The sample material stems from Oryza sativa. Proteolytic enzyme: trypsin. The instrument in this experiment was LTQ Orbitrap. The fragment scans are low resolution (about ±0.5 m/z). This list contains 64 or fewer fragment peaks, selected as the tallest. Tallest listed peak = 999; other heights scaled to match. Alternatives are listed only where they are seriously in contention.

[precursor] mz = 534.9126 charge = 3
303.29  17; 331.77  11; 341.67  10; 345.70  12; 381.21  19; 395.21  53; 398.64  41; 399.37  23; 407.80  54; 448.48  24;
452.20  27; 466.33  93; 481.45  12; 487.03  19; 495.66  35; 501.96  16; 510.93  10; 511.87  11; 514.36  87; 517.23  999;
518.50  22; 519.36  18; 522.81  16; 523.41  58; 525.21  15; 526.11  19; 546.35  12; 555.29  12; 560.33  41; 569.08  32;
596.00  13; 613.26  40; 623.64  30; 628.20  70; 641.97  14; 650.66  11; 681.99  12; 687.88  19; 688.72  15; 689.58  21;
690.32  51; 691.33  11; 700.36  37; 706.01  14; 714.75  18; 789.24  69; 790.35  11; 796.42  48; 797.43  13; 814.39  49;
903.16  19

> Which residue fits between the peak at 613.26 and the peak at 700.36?
The peaks are 87.10 apart, matching serine (S) with residue mass 87.03.

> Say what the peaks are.
466.33 -> y(3) +YQR, 613.26 -> y(4) +F, 700.36 -> y(5) +S, 814.39 -> y(6) +N, 407.80 -> y(6)++, 690.32 -> b(6), 789.24 -> b(7) +V, 395.21 -> b(7)++, 452.20 -> b(8)++ +N, 495.66 -> b(9)++ +S, 796.42 -> y(6)-H2O, 560.33 -> b(10)-H2O++, 691.33 -> b(6) isotope, 790.35 -> b(7) isotope, 797.43 -> y(6)-H2O isotope

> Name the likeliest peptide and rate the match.
AHC[Carbamidomethyl]SYAVNSFYQR
Match confidence: confident, 99%
Other contenders: none found

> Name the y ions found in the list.
y3, y4, y5 and y6.

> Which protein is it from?
Expressed protein (OSJNBb0081K01.7, A0A0P0W3V1), residues 69 to 81.

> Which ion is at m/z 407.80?
The annotation at m/z 407.80 is y(6)++, which stands for the last 6 residues (NSFYQR), charge 2+.

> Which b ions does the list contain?
b6, b7, b8 and b9.